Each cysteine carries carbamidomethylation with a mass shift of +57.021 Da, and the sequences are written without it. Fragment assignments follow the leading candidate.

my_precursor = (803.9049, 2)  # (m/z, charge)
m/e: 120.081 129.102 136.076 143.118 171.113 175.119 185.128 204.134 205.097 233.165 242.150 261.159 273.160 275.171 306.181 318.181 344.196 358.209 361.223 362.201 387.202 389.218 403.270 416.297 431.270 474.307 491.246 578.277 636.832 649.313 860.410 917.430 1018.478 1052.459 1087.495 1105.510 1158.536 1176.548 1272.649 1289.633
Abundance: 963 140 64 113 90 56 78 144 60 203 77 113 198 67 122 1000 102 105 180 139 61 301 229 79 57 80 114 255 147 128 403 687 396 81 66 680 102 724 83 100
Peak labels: nothing assigned
Peptide: no peptide assigned

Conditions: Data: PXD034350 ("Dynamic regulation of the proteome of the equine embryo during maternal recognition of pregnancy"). Origin (species): Equus caballus. Sample details: material: embryo (conceptus). Protease for the digest: trypsin. Instrument used: Q Exactive HF. Fragmentation used: HCD.